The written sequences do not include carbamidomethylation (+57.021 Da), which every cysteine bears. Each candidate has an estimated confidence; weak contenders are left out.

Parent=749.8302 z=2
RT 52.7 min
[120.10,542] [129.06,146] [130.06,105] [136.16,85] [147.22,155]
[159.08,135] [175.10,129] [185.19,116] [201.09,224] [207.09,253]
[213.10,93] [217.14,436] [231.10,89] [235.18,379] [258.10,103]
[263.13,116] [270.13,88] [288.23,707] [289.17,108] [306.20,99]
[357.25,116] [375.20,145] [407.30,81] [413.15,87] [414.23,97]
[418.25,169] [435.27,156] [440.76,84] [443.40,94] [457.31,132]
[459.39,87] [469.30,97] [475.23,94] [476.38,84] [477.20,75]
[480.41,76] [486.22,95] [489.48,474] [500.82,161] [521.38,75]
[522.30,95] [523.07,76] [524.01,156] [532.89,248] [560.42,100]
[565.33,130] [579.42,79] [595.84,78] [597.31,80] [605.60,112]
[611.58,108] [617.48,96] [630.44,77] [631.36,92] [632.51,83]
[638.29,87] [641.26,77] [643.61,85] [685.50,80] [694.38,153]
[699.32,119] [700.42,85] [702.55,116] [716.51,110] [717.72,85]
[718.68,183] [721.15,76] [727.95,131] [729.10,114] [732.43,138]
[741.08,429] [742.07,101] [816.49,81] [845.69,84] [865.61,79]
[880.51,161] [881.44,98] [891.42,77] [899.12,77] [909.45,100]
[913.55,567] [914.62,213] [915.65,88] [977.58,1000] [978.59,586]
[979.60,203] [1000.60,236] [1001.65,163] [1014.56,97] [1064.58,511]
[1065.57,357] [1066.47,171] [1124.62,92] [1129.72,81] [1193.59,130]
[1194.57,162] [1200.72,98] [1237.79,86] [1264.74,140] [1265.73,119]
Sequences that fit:
- FSAESPWEM[Oxidation]AAEK | 99%
PTMs: oxidation on M9
Chemical formula: C66H95N15O23S
Explained intensity: 44%
Bonds covered: 9 of 12
Protein match: non-specific serine/threonine protein kinase (ROP37, A0A125YK14)
Taxon: Toxoplasma gondii
Matched peaks:
y8 977.58
b3-H2O 288.23
y8 iso1 978.59
y9 1064.58
y8^2+ 489.48
b2-H2O 217.14
prec-H2O^2+ 741.08
b2 235.18
y9 iso1 1065.57
y9^2+ 532.89
y4 418.25
y7 880.51
b4 435.27
y1 147.22
y6 694.38
y11 1264.74
Imm-W 159.08
y10 1193.59
y5 565.33
y11 iso1 1265.73
b3 306.20
y7 iso1 881.44
b5 522.30
y7^2+ 440.76
a4 407.30
y10^2+ 597.31
y8-H2O^2+ 480.41

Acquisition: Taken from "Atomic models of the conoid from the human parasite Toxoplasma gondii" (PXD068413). Species sampled: Toxoplasma gondii. Enzymatic digestion was performed using trypsin. MS/MS acquired on Orbitrap Eclipse. Fragments were measured at unit resolution, so match them within 0.5 m/z.